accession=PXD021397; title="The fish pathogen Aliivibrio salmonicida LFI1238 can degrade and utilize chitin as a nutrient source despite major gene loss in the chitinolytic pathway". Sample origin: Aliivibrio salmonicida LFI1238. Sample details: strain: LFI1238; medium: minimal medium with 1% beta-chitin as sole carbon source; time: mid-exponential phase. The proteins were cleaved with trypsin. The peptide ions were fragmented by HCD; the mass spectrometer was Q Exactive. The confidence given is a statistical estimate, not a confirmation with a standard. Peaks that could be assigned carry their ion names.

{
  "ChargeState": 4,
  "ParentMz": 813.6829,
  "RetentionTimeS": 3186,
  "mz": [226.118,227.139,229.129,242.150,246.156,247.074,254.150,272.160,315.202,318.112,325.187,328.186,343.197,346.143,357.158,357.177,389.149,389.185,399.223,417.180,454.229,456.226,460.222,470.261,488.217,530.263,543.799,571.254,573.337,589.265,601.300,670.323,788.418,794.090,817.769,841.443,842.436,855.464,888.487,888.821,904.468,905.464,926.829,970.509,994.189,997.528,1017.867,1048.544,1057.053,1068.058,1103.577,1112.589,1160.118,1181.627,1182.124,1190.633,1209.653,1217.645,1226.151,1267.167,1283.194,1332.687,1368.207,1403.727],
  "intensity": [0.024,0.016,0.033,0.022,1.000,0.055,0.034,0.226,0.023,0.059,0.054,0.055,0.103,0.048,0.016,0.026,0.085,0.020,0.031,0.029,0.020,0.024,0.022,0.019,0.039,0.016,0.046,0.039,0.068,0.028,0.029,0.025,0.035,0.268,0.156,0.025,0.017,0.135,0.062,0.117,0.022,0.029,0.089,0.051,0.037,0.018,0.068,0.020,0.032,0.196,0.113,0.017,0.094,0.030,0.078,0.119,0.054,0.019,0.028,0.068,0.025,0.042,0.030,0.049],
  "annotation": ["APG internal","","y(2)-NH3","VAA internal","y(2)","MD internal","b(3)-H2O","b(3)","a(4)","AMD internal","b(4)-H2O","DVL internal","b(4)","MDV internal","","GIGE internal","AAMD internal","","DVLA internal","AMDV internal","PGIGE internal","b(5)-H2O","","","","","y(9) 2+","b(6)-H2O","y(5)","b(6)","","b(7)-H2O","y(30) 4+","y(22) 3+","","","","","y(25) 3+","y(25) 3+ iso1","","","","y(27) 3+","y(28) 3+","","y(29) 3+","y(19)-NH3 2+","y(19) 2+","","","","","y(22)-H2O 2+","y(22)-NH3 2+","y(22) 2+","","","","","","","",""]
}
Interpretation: TVAAMDVLAPGIGEIIGGSQREERLDVLDAR, 90%
Modified residues: none | Bond coverage: 10 of 30 | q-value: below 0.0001 | Protein match: Asparagine--tRNA ligase (asnS, B6EKD0) | Precursor neutral mass: 3250.702 Da